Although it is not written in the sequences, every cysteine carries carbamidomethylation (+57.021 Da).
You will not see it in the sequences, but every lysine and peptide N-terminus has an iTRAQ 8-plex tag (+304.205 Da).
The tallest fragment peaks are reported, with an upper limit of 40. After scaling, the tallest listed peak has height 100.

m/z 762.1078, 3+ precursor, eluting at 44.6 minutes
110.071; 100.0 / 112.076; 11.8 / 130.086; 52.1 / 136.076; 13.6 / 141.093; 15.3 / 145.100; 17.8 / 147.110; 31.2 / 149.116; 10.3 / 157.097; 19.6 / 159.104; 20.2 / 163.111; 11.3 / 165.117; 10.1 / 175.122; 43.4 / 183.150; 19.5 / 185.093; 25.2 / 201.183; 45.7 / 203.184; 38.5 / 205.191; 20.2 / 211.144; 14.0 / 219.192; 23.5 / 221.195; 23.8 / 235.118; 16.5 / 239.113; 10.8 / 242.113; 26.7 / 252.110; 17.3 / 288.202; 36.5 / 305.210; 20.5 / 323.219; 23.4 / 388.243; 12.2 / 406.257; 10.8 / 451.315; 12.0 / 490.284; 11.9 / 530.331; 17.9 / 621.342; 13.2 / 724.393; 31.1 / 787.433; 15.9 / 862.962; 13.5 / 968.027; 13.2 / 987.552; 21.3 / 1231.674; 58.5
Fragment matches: y1 +R (175.12), y2 +L (288.20), y4 +LE (530.33), y6 +QE (787.43), y8 +SI (987.55), y10 +PF (1231.67), b1 +T (406.26), b3 +QS (621.34)
Proposed peptides:
#1 TQSKPFSIQELELR (prob. 99%)
Modifications: only the fixed ones | Precursor error: -1.4 ppm | Intensity explained: 23% | Bond coverage: 8 of 13 | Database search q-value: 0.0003 | Neutral mass: 2283.302 Da | Residues the ladder does not order: Q2-S3, P5-F6, S7-I8, Q9-E10, L11-E12

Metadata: Source species: Capra hircus. Enzymatic digestion was performed using trypsin. Spectra were acquired on Q Exactive HF.